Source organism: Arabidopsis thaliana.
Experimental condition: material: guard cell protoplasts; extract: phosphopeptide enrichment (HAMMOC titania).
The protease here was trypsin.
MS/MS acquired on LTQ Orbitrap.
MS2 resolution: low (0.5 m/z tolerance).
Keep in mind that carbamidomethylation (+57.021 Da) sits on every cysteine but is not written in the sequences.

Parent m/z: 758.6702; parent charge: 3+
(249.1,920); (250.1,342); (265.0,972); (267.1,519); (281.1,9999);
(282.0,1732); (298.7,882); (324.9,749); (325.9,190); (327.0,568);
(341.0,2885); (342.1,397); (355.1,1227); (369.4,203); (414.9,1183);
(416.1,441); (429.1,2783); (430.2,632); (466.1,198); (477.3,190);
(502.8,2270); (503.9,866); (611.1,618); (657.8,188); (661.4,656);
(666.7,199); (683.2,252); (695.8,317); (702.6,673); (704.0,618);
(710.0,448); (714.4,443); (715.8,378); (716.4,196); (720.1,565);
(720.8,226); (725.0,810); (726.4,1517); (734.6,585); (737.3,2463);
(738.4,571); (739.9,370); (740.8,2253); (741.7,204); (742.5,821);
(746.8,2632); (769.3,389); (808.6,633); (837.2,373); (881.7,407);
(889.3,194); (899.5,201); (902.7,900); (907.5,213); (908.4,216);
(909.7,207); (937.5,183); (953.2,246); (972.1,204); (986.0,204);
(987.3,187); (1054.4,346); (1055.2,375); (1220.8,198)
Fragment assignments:
369.4  y6^2
477.3  y4
611.1  y11^2
661.4  y12^2
683.2  b6
725.0  b14-H2O^2
726.4  precursor-H3PO4^3
737.3  y6
738.4  y6 iso1
808.6  y7
899.5  b17^2
902.7  y17^2
953.2  b9
986.0  y18^2
1054.4  b10
Peptide: [Acetyl]-SSSS[Phospho]PDAAQTPLTTAPYGSWK
Confidence: 0.65
Other possibilities: [Acetyl]-S[Phospho]SSSPDAAQTPLTTAPYGSWK, probability 0.10; [Acetyl]-SS[Phospho]SSPDAAQTPLTTAPYGSWK, probability 0.05; [Acetyl]-SSS[Phospho]SPDAAQTPLTTAPYGSWK, probability 0.05